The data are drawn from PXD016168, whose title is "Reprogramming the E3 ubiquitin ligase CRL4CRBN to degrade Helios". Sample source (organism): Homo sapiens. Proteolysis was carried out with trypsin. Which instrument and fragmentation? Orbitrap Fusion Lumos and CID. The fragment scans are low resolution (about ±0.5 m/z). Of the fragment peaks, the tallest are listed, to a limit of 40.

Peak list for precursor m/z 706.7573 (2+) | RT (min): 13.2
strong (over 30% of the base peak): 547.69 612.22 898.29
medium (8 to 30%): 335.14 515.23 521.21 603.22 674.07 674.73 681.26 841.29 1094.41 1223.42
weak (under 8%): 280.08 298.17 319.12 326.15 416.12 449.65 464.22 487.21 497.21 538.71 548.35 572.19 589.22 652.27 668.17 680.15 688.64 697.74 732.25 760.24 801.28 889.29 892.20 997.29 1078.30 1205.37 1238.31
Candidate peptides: {"[Acetyl]-M[Oxidation]EPVGC[Carbamidomethyl]C[Carbamidomethyl]GEC[Carbamidomethyl]R": "99%"}
Mods: acetylation on the N-terminus, oxidation on M1, carbamidomethylation on C6, carbamidomethylation on C7 and carbamidomethylation on C10 | Monoisotopic mass: 1411.4989 Da | Matched intensity: 87% | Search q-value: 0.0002 | Protein match: F-box only protein 22 (FBXO22, Q8NEZ5) | Position in protein: 1-11 | Species: Homo sapiens | Order taken from the database: none
Annotated peaks: y2 335.14, y3 464.22, y4 521.21, y5 681.26, y6 841.29, y7 898.29, y8 997.29, y9 1094.41, y9(2+) 547.69, y10 1223.42, y10(2+) 612.22, b2 319.12, b3 416.12, b4 515.23, b5 572.19, b6 732.25, b7 892.20, b9 1078.30, b10 1238.31, y10-H2O 1205.37, y10-H2O(2+) 603.22, b4-H2O 497.21, a4 487.21, precursor-H2O(2+) 697.74